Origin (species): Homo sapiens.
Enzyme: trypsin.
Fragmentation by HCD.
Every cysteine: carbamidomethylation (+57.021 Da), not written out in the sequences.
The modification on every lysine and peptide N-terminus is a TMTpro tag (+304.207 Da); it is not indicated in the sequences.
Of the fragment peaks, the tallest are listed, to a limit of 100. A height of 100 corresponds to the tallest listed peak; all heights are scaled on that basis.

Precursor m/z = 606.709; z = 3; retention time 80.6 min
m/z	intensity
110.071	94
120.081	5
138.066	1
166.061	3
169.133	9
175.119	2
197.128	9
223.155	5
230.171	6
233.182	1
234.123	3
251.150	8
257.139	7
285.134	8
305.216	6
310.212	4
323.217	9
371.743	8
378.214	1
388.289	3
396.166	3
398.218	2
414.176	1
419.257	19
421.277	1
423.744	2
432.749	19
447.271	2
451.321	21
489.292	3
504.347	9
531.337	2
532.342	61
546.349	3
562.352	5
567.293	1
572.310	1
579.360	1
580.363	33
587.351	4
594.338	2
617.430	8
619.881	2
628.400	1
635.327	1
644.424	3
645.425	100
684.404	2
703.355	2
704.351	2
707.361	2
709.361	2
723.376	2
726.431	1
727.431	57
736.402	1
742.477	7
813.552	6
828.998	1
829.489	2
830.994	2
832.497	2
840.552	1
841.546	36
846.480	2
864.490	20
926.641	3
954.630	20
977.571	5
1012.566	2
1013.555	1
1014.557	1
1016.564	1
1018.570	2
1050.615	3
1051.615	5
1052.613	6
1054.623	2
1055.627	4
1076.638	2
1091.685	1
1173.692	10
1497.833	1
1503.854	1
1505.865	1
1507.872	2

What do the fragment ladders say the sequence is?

The precursor appears at m/z 606.709 with charge 3+; its neutral mass is 1817.105 Da.

Beginning at water plus a proton (19.018), read the y ions from the C-terminus:
y1 451.321: +432.303 = K(+304.21)
y2 580.363: +129.042 = E
y3 727.431: +147.068 = F
y4 864.490: +137.059 = H
y5 977.571: +113.081 = L/I
y6 1076.638: +99.067 = V
y7 1173.692: +97.054 = P
Last y ion to MH+: 644.42 = a gap, not read here

b series, read from the N-terminus, starting from a proton (1.007):
b1 419.257: +418.250 = N with the terminal +304.21
b2 532.342: +113.085 = L/I
b3 645.425: +113.083 = L/I
b4 742.477: +97.052 = P
b5 841.546: +99.069 = V
b6 954.630: +113.084 = L/I
b7 1091.685: +137.055 = H
MH+ minus water minus the last b ion: 708.42 = a gap, not read here

For the matched peptide, NLLPVLHFEK, the calculated mass is 1817.106 Da. Caveat: nothing in these steps tells L from I.

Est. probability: 99%
Assigned peaks: y1 451.321; y2 580.363; y3 727.431; y4 864.490; y4++ 432.749; y5 977.571; y5++ 489.292; y6 1076.638; y7 1173.692; y7++ 587.351; b1 419.257; b2 532.342; b3 645.425; b4 742.477; b5 841.546; b6 954.630; b7 1091.685; b7++ 546.349; b8++ 619.881; b9++ 684.404; y2-H2O 562.352; y4-H2O 846.480; y4-H2O++ 423.744; b3-NH3 628.400; a2 504.347; a3 617.430; a5 813.552; a6 926.641; internal-PV-CO 169.133; internal-PV 197.128; internal-LH-CO 223.155; internal-LH 251.150; internal-HF-CO 257.139; internal-HF 285.134; internal-LPV 310.212; internal-HFE-H2O 396.166; internal-LHF 398.218; internal-HFE 414.176; internal-PVLH 447.271; internal-PVLHF 594.338; imm(H) 110.071; imm(F) 120.081; tag ion 305.216